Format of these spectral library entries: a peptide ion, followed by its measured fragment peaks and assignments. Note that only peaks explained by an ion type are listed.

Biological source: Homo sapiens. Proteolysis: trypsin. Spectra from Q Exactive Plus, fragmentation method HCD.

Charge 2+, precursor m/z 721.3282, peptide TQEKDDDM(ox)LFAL
102.0546|9 E immonium
120.0808|100 F immonium
132.1018|14 y1
191.1180|17 int FA-CO
203.1389|22 y2
219.1125|22 int FA
230.1128|21 b2
490.1843|21 b8++
832.3294|10 b7
979.3585|25 b8
1092.4435|12 b9
Confidence in the match: 99%

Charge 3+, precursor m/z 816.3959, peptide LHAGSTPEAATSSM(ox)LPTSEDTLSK
110.0713|12 H immonium
129.1021|18 y1-H2O
130.0859|7 y1-NH3
147.1124|15 y1
199.1072|9 int TP
227.1018|7 int PE
234.1442|16 y2
235.0743|6 int SM(ox)
251.1492|21 b2
298.1385|8 int PEA
322.1862|6 b3
430.2670|10 y4-H2O
432.7133|12 b9++
448.2741|9 y4
468.2336|13 b10++
489.2414|21 y9++
518.7545|9 b11++
549.2768|7 b6-H2O
553.2639|7 b12-H2O++
563.3013|8 y5
567.2900|10 b6
596.7799|5 b13-H2O++
670.2914|7 b14-H2O++
692.3344|5 y6
779.3800|13 y7
793.3849|11 b8
864.4239|13 b9
880.4283|10 y8
935.4599|20 b10
959.4679|8 y9-H2O
977.4770|100 y9
1036.5060|9 b11
1090.5619|15 y10
Confidence in the match: 99%

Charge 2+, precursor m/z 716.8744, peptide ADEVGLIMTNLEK
102.0552|52 E immonium
129.1020|39 y1-H2O
130.0865|13 y1-NH3
147.1126|64 y1
159.0764|30 a2
187.0708|100 b2
215.1393|17 int LE-CO
216.0971|14 int TN
243.1329|21 int LE
245.0764|33 int DE
316.1133|99 b3
503.2803|17 y4
585.2850|15 b6
604.3261|48 y5
735.3684|84 y6
848.4563|70 y7
961.5290|17 y8
1018.5554|89 y9
Confidence in the match: 99%

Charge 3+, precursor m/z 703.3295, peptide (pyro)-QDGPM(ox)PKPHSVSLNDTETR
110.0714|14 H immonium
175.1189|17 y1
207.1237|7 int PH-CO
226.1546|20 int PK
235.1188|17 int PH
276.1662|38 y2
353.1449|19 a4
381.1399|30 b4
460.2660|9 int PKPH
464.1750|6 b5-CH4SO
494.2201|27 b9++
506.2551|42 y4
510.1628|6 b5-H2O
528.1761|18 b5
528.7313|35 b10-H2O++
537.7365|33 b10++
547.2982|9 int PKPHS
578.2643|11 b11-H2O++
621.2822|20 y5
621.7816|21 b12-H2O++
622.2854|22 b12-H2O++ M+1
630.7864|12 b12++
669.3236|10 y12-H2O++
678.3293|22 y12++
681.9952|18 prec-CH4SO+++
697.3207|14 prec-H2O+++
718.2980|7 y6-NH3
735.3243|62 y6
781.8950|6 y14-H2O++
790.9026|20 y14++
848.4091|33 y7
917.4240|6 y8-H2O
918.4186|8 y8-NH3
923.4356|6 b9-CH4SO
935.4412|100 y8
987.4384|7 b9
1034.5082|27 y9
1103.5277|6 y10-H2O
1121.5422|33 y10
Confidence in the match: 99%

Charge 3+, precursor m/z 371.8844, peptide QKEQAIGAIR
101.0711|7 a1
102.0551|7 E immonium
112.0870|6 R-NH3 immonium
120.0808|9 b2-H2O++
158.0922|7 y1-NH3
175.1187|39 y1
239.1499|4 b2-H2O
240.1341|11 b2-NH3
242.1492|6 int AIG
271.1754|10 y2-NH3
288.2022|8 y2
329.1461|3 int EQA
359.2397|5 y3
369.1762|3 b3-NH3
386.2040|5 b3
399.2351|6 y4-NH3
416.2609|100 y4
457.2404|4 int KEQA
497.2312|4 b4-NH3
529.3440|19 y5
567.2881|7 b5-H2O
568.2748|9 b5-NH3
600.3824|6 y6
Confidence in the match: 99%